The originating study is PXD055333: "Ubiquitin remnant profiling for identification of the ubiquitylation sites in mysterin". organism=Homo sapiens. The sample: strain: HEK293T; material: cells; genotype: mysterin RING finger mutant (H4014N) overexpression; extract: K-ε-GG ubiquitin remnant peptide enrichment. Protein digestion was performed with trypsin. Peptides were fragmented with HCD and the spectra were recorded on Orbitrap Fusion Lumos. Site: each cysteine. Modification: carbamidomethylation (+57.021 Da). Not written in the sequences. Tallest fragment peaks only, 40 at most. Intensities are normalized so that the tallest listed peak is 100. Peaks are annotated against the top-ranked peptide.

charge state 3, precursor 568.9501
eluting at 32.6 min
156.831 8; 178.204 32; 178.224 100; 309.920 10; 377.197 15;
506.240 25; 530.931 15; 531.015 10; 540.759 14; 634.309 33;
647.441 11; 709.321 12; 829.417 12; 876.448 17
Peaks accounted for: y3 (377.197); y4 (506.240); y5 (634.309); y6 (876.448); b7 (829.417)
Possible identities:
* KQEESVQK[+114.0429]QEAMR [90%]
Modifications: a diglycine remnant of ubiquitin on K8 | Chemical formula: C68H117N23O26S | Theoretical neutral mass: 1703.8261 Da | Precursor error: +1.4 ppm | Backbone bonds with an ion: 4 of 12 | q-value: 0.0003 | Precursor neutral mass: 1703.828 Da | Order not fixed by the main ion series: K1-Q7, A11-R13